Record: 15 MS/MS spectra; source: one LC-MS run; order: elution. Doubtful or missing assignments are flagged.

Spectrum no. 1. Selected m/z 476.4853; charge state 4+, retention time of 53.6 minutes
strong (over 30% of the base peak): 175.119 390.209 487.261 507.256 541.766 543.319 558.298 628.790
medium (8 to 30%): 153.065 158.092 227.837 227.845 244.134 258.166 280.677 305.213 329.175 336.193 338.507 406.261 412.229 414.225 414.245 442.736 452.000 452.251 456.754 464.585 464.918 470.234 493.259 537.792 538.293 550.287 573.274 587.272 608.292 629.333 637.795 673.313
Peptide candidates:
1. [+304.2071]-RNHDGEC[+57.0215]TAAPTNR - very high
Calculated monoisotopic mass: 1901.9087 Da | Mass error: +1.8 ppm | Measured neutral mass: 1901.912 Da
Identified fragments: 487.261 y4; 507.256 b6 2+; 175.119 y1; 628.790 b8-H2O 2+; 558.298 y5; 390.209 y3; 244.134 y4 2+; 637.795 b8 2+; 414.225 b4 2+; 158.092 y1-NH3; 587.272 b7 2+; 629.333 y6; 338.507 b6 3+; 673.313 b9 2+; 442.736 b5 2+; 305.213 intact tag; 470.234 y4-NH3

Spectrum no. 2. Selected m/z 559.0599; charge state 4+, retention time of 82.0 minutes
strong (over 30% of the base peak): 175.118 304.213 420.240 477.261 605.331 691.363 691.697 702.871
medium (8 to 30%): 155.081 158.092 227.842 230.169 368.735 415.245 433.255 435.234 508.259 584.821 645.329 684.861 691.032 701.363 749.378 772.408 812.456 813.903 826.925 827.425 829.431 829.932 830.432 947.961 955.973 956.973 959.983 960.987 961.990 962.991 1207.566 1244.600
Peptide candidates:
1. [+304.2071]-DGPVRPQNAEEEK[+304.2071]R - very high
Calculated monoisotopic mass: 2232.2108 Da | Mass error: -0.1 ppm | Measured neutral mass: 2232.210 Da
Identified fragments: 605.331 y13 3+; 420.240 b1; 175.118 y1; 477.261 b2; 702.871 y9 2+; 304.213 y2 2+; 684.861 b10 2+; 813.903 b12 2+; 749.378 b11 2+; 158.092 y1-NH3; 415.245 b5 2+; 584.821 b8 2+; 155.081 internal-GP; 433.255 y4 2+; 772.408 y10-NH3 2+; 368.735 y3 2+; 812.456 b5-NH3

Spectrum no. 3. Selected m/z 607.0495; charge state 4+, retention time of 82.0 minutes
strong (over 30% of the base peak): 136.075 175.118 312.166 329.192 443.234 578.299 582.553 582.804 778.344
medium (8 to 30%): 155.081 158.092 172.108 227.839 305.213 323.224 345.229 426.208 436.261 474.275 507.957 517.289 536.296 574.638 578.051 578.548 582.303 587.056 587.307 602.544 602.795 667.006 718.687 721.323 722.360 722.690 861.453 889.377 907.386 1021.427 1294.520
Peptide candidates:
1. [+304.2071]-RK[+304.2071]AS[+79.9663]GSENEGDYNPGR - high
2. [+304.2071]-RK[+304.2071]ASGS[+79.9663]ENEGDYNPGR - very low
These differ only in where the modification sits.
Calculated monoisotopic mass: 2424.1680 Da | Mass error: +0.4 ppm | Measured neutral mass: 2424.169 Da
Identified fragments under the best match: 582.553 parent-H3PO4 4+; 329.192 y3; 582.804 parent-H3PO4 4+ M+1; 136.075 imm(Y); 778.344 y7; 175.118 y1; 312.166 y3-NH3; 443.234 y4; 721.323 y6; 861.453 b11-H3PO4 2+; 1021.427 y9; 907.386 y8; 602.795 parent-NH3 4+; 426.208 y4-NH3; 158.092 y1-NH3; 305.213 intact tag; 602.544 parent-H2O 4+; 1294.520 y12; 155.081 internal-PG; 889.377 y8-H2O

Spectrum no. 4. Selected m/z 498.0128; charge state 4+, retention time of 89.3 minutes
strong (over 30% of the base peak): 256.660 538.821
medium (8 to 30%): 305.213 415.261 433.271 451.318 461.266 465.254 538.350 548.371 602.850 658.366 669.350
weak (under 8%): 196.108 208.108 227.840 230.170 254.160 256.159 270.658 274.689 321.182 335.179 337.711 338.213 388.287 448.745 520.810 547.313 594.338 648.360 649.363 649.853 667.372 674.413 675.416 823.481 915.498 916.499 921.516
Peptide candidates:
1. [+304.2071]-SS[+79.9663]PEQPRPSTSK[+304.2071] - moderate
2. [+304.2071]-S[+79.9663]SPEQPRPSTSK[+304.2071] - very low
These differ only in where the modification sits.
Measured neutral mass: 1988.022 Da
Identified fragments under the best match: 538.821 y7 2+; 451.318 y1; 305.213 intact tag; 602.850 y8 2+; 461.266 b2-H3PO4; 538.350 y2; 658.366 y9-H2O 2+; 823.481 y5; 594.338 y8-NH3 2+; 667.372 y9 2+

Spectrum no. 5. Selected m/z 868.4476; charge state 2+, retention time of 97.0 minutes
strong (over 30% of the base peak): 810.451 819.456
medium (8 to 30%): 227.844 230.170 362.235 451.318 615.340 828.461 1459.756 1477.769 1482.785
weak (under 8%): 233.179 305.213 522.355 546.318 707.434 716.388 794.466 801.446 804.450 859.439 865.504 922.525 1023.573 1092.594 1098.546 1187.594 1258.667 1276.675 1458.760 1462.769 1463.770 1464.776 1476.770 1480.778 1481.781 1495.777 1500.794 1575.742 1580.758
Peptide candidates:
1. [+304.2071]-GPSS[+79.9663]TGASGQAK[+304.2071] - high
Calculated monoisotopic mass: 1734.8799 Da | Mass error: +0.4 ppm | Measured neutral mass: 1734.881 Da
Identified fragments: 819.456 parent-H3PO4 2+; 362.235 b1; 451.318 y1; 615.340 b4-H3PO4; 794.466 y5; 522.355 y2; 305.213 intact tag; 1023.573 y8; 707.434 y4; 922.525 y7; 1092.594 y9-H3PO4; 859.439 parent-H2O 2+; 1276.675 y11-H3PO4; 1187.594 b11-H3PO4; 546.318 b3; 716.388 b5-H3PO4; 865.504 y6

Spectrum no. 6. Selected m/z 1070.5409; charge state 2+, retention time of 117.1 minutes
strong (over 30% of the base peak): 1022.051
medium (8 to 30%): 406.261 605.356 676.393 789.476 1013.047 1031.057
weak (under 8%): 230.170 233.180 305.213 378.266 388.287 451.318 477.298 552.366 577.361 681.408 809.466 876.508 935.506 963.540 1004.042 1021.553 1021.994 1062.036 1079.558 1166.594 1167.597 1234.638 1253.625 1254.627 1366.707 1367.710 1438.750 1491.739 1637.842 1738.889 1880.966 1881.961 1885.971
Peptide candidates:
1. [+304.2071]-TAQALSSGSGS[+79.9663]QETK[+304.2071] - moderate
2. [+304.2071]-TAQALSSGS[+79.9663]GSQETK[+304.2071] - very low
These differ only in where the modification sits.
Measured neutral mass: 2139.067 Da
Identified fragments under the best match: 676.393 b4; 605.356 b3; 789.476 b5; 406.261 b1; 451.318 y1; 1062.036 parent-NH3 2+; 552.366 y2; 477.298 b2; 1021.553 parent-H3PO4 2+; 1254.627 y10-H3PO4 M+1; 305.213 intact tag; 1253.625 y10-H3PO4; 876.508 b6; 809.466 y4; 1167.597 y9-H3PO4 M+1; 1166.594 y9-H3PO4; 1367.710 y11-H3PO4 M+1; 1079.558 y8-H3PO4; 577.361 a3; 935.506 y6-H3PO4; 681.408 y3; 1366.707 y11-H3PO4; 963.540 b7; 378.266 a1

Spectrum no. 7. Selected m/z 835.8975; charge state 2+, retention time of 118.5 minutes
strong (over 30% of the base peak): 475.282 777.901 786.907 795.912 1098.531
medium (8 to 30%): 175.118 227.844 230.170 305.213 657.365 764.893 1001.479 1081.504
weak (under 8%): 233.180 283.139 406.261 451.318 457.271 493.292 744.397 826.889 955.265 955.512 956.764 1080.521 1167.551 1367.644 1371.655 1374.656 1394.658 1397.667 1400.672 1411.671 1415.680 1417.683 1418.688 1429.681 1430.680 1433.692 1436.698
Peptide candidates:
1. [+304.2071]-TS[+79.9663]PPC[+57.0215]SPANLSR - very high
Calculated monoisotopic mass: 1669.7820 Da | Mass error: -0.9 ppm | Measured neutral mass: 1669.780 Da
Identified fragments: 1098.531 y10; 786.907 parent-H3PO4 2+; 475.282 b2-H3PO4; 305.213 intact tag; 657.365 y6; 175.118 y1; 1081.504 y10-NH3; 1001.479 y9; 406.261 b1; 826.889 parent-H2O 2+; 744.397 y7; 1080.521 y10-H2O; 1167.551 y11-H3PO4; 283.139 internal-PAN

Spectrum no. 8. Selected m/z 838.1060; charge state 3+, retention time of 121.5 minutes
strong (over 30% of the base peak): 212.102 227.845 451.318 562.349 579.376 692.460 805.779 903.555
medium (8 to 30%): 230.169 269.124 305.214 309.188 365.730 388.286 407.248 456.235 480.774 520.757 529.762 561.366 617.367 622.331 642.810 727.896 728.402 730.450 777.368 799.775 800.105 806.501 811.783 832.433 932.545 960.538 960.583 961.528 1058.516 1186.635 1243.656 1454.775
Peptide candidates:
1. [+304.2071]-RSS[+79.9663]ITEPEGPNGPNIQK[+304.2071] - moderate
2. [+304.2071]-RS[+79.9663]SITEPEGPNGPNIQK[+304.2071] - very low
These differ only in where the modification sits.
Measured neutral mass: 2511.296 Da
Identified fragments under the best match: 579.376 y2; 451.318 y1; 692.460 y3; 903.555 y5; 212.102 internal-PN; 562.349 y2-NH3; 617.367 b3-H3PO4; 309.188 b3-H3PO4 2+; 960.538 b6-H3PO4; 728.402 y11 2+ M+1; 305.214 intact tag; 520.757 b6-H2O 2+; 456.235 b5-H2O 2+; 730.450 b4-H3PO4; 1243.656 b9-H3PO4; 1058.516 b6; 480.774 b6-H3PO4 2+; 727.896 y11 2+; 269.124 internal-GPN; 561.366 y2-H2O; 622.331 b9-H3PO4 2+; 1454.775 y11; 1186.635 b8-H3PO4; 806.501 y4; 960.583 y6; 365.730 b4-H3PO4 2+; 529.762 b6 2+; 642.810 b8 2+; 832.433 parent-NH3 3+

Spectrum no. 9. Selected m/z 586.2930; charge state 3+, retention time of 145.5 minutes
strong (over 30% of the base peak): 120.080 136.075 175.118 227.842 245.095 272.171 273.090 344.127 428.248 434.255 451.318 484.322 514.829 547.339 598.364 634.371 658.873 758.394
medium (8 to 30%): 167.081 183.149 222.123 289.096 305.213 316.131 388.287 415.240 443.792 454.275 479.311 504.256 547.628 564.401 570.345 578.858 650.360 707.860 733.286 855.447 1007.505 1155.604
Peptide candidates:
1. [+304.2071]-ELSTS[+79.9663]PC[+57.0215]NPIVR - moderate
2. [+304.2071]-ELST[+79.9663]SPC[+57.0215]NPIVR - very low
These differ only in where the modification sits.
Measured neutral mass: 1755.857 Da
Identified fragments under the best match: 484.322 y4; 175.118 y1; 434.255 b1; 634.371 b3; 547.339 b2; 598.364 y5; 758.394 y6; 305.213 intact tag; 855.447 y7

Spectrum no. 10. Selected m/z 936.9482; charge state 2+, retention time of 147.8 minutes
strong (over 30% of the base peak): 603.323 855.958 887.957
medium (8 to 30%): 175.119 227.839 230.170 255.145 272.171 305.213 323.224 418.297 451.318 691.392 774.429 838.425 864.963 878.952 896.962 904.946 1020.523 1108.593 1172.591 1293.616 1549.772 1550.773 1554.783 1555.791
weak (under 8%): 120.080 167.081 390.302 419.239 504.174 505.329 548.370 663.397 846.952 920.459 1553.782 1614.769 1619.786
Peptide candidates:
1. [+304.2071]-LSGEM[+15.9949]PPAS[+79.9663]PSFPR - very high
Calculated monoisotopic mass: 1871.8813 Da | Mass error: +0.3 ppm | Measured neutral mass: 1871.882 Da
Identified fragments: 887.957 parent-H3PO4 2+; 603.323 y5; 272.171 y2; 691.392 b4; 838.425 b5; 418.297 b1; 904.946 parent-CH4SO 2+; 255.145 y2-NH3; 175.119 y1; 774.429 b5-CH4SO; 305.213 intact tag; 1172.591 b9-H3PO4; 663.397 a4; 120.080 imm(F); 390.302 a1; 505.329 b2; 419.239 y3

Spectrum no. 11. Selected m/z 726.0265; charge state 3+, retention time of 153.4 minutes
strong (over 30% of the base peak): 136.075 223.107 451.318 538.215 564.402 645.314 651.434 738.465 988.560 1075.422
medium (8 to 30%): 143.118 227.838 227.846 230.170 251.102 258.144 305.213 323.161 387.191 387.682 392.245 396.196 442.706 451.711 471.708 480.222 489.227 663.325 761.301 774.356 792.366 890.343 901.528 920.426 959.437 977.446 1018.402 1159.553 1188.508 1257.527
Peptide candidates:
1. [+304.2071]-SS[+79.9663]SDEQGLSYSSLK[+304.2071] - low
2. [+304.2071]-SSS[+79.9663]DEQGLSYSSLK[+304.2071] - low
These differ only in where the modification sits.
Measured neutral mass: 2175.058 Da
Identified fragments under the best match: 451.318 y1; 738.465 y4; 136.075 imm(Y); 651.434 y3; 564.402 y2; 1075.422 b7; 223.107 internal-SY-CO; 988.560 y6; 890.343 b5; 977.446 b7-H3PO4; 792.366 b5-H3PO4; 392.245 b1; 663.325 b4-H3PO4; 901.528 y5; 920.426 b6-H3PO4; 305.213 intact tag; 1018.402 b6; 1257.527 b9-H2O; 761.301 b4; 251.102 internal-SY; 1188.508 b8; 258.144 internal-GLS

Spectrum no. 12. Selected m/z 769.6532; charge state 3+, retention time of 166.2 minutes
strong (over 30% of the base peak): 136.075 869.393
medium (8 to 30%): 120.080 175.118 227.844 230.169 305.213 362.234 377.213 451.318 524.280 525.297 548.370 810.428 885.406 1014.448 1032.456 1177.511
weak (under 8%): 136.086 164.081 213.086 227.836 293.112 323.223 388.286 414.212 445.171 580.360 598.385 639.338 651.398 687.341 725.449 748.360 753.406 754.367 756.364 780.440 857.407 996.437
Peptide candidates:
1. [+304.2071]-GYNDDYYEES[+79.9663]YFTTR - very high
Calculated monoisotopic mass: 2305.9377 Da | Mass error: +0.0 ppm | Measured neutral mass: 2305.938 Da
Identified fragments: 136.075 imm(Y); 869.393 b5; 1032.456 b6; 885.406 y7-H3PO4; 120.080 imm(F); 1014.448 b6-H2O; 175.118 y1; 305.213 intact tag; 362.234 b1; 1177.511 b7-H2O; 524.280 y4; 377.213 y3; 525.297 b2; 756.364 y6-H3PO4; 687.341 y5; 754.367 b4; 639.338 b3; 293.112 internal-YE

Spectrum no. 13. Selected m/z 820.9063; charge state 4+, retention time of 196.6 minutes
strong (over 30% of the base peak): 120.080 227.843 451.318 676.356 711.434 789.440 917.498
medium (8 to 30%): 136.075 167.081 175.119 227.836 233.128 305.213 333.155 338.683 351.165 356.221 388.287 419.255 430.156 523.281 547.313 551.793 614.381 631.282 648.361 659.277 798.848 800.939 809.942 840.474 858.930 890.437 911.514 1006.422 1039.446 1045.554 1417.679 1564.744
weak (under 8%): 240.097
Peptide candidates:
1. [+304.2071]-NQEIQQGEDAFPPSS[+79.9663]PLFAEPYK[+304.2071] - moderate
2. [+304.2071]-NQEIQQGEDAFPPS[+79.9663]SPLFAEPYK[+304.2071] - very low
These differ only in where the modification sits.
Measured neutral mass: 3279.596 Da
Identified fragments under the best match: 789.440 b4; 711.434 y3; 451.318 y1; 676.356 b3; 120.080 imm(F); 917.498 b5; 614.381 y2; 356.221 y3 2+; 858.930 y12 2+; 1564.744 b11; 136.075 imm(Y); 547.313 b2; 648.361 a3; 1417.679 b10; 1045.554 b6; 659.277 internal-PPSS[+79.9663]PL; 419.255 b1; 305.213 intact tag; 809.942 y12-H3PO4 2+; 840.474 y4; 911.514 y5; 430.156 internal-QGED

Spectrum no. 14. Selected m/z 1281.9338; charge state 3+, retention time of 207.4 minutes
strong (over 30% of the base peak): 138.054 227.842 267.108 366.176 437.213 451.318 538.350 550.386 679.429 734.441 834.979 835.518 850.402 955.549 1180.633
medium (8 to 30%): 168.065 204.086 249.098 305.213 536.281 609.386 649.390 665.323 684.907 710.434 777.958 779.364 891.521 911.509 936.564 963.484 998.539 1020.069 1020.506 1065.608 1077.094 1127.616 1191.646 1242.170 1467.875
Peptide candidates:
1. [+42.0106]-SHVAVENALGLDQQFAGLDLNSS[+79.9663]DNQSGGSTASK[+304.2071] - low
2. [+42.0106]-SHVAVENALGLDQQFAGLDLNS[+79.9663]SDNQSGGSTASK[+304.2071] - low
These differ only in where the modification sits.
Measured neutral mass: 3842.780 Da
Identified fragments under the best match: 451.318 y1; 267.108 b2; 437.213 b4; 850.402 b8; 538.350 y2; 366.176 b3; 998.539 y8; 536.281 b5; 911.509 y7; 305.213 intact tag; 609.386 y3; 779.364 b7; 665.323 b6; 249.098 b2-H2O; 1020.506 b10; 963.484 b9; 710.434 y4

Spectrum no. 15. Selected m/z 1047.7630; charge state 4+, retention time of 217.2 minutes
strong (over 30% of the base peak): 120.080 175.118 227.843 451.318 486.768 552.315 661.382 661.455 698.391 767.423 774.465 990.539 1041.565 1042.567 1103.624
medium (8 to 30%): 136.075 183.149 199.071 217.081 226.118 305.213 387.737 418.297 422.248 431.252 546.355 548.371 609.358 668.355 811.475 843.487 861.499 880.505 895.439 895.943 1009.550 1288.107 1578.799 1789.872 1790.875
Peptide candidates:
1. [+304.2071]-LQDISELLATGAGLSES[+79.9663]EAEPDGDHNITELPQAVAGR - very low
2. [+304.2071]-LQDISELLATGAGLS[+79.9663]ESEAEPDGDHNITELPQAVAGR - very low
3. [+304.2071]-LQDISELLAT[+79.9663]GAGLSESEAEPDGDHNITELPQAVAGR - very low
These differ only in where the modification sits.
Measured neutral mass: 4187.023 Da
Identified fragments under the best match: 990.539 b6; 661.382 b3; 698.391 y7; 774.465 b4; 1103.624 b7; 1042.567 y10 M+1; 175.118 y1; 1041.565 y10; 895.943 y17 2+ M+1; 546.355 b2; 843.487 b5-H2O; 418.297 b1; 811.475 y8; 1790.875 y17 M+1; 305.213 intact tag; 199.071 internal-SE-H2O; 217.081 internal-SE; 861.499 b5; 1789.872 y17; 226.118 internal-PQ; 895.439 y17 2+

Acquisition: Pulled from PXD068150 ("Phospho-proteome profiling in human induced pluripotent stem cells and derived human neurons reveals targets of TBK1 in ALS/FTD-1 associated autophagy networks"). The sample was prepared from Homo sapiens. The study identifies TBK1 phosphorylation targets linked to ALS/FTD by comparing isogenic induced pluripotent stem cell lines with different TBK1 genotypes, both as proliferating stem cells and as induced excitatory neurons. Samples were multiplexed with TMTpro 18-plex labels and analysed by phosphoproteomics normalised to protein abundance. Recorded for this sample: method: TMTpro 18-plex, Orbitrap HCD MS2. Digestion enzyme: trypsin. Fragmentation | HCD.